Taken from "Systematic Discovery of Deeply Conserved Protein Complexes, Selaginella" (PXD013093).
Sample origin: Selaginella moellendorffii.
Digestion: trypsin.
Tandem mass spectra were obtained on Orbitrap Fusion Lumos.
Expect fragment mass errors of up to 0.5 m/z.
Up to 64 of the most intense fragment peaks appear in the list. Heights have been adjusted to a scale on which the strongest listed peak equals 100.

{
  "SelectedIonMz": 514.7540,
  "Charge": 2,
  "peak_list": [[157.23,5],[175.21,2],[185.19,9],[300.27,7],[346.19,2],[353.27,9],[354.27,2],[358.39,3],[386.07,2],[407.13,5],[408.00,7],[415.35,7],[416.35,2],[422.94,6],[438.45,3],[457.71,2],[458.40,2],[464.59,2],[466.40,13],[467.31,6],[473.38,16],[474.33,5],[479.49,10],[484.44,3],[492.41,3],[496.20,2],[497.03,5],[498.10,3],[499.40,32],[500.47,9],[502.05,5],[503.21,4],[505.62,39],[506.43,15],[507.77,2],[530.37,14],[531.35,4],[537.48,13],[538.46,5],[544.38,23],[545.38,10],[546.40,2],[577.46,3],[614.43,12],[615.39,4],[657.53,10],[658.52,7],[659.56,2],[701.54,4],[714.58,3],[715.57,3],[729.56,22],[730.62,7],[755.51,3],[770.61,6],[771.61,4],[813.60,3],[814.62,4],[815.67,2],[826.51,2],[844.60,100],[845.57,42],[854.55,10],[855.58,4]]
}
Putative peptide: ALDDDPQVR - very strong, 99%
Mods: none
Chemical formula: C42H69N13O17
Monoisotopic mass: 1027.4934 Da
Matched intensity: 59%
Neutral mass: 1027.493 Da
Residues whose order the peaks leave open: P6-Q7
Peaks accounted for:
175.21  y1
185.19  b2
300.27  b3
415.35  b4
416.35  b4 iso1
479.49  y8++
499.40  y4
500.47  y4 iso1
505.62  precursor-H2O++
530.37  b5
531.35  b5 iso1
614.43  y5
615.39  y5 iso1
729.56  y6
730.62  y6 iso1
755.51  b7
844.60  y7
845.57  y7 iso1
854.55  b8
855.58  b8 iso1